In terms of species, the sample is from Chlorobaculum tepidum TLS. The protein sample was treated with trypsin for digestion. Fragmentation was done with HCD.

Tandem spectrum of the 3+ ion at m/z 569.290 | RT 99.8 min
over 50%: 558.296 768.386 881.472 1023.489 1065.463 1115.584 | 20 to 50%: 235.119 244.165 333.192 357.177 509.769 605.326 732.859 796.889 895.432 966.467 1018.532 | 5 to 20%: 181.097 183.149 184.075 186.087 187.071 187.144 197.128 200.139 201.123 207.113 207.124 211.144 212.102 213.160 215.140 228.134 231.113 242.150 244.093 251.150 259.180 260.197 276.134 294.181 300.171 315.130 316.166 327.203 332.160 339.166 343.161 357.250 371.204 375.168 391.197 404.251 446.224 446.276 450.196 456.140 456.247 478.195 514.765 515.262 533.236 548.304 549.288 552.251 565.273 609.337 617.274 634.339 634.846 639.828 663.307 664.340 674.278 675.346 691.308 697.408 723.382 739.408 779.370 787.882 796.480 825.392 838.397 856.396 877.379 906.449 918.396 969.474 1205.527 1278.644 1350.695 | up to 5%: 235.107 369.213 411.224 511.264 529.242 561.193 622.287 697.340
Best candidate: ADAVREATFQMELPK [0.80]; or something else [0.20]
Annotated peaks: {"b4+": 357.177, "y2+": 244.165, "y11++": 675.346, "b4-H2O+": 339.166, "b2+": 187.071, "y3+": 357.250}